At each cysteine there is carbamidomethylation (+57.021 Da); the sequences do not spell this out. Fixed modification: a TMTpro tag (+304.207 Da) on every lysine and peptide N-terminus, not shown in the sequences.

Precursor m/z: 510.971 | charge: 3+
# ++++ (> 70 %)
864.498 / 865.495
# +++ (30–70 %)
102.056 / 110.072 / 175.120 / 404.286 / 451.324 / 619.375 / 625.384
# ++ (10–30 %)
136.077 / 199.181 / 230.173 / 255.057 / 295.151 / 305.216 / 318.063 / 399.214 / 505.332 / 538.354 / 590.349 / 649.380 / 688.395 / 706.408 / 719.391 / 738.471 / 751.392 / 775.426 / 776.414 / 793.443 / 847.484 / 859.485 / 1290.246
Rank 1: VTNSSIIISHR
Est. probability: 99%
Formula: C60[13C]7H116N18[15N]2O20 | Cleavages seen: 8 of 10 | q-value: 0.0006 | Protein match: F-box only protein 6 (Fbxo6, Q9QZN4) | Species: Mus musculus | Precursor neutral mass: 1529.891 Da
Assigned peaks: 110.072 (imm H) | 175.120 (y1) | 295.151 (y2-NH3) | 305.216 (cleaved tag) | 399.214 (y3) | 404.286 (b1) | 505.332 (b2) | 619.375 (b3) | 625.384 (y5) | 688.395 (b4-H2O) | 706.408 (b4) | 738.471 (y6) | 775.426 (b5-H2O) | 776.414 (b5-NH3) | 793.443 (b5)

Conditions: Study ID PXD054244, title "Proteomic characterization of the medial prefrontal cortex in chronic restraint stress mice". The sample material stems from Mus musculus. Experimental condition: material: medial prefrontal cortex. Protease used: trypsin. The instrument used was Orbitrap Fusion Lumos.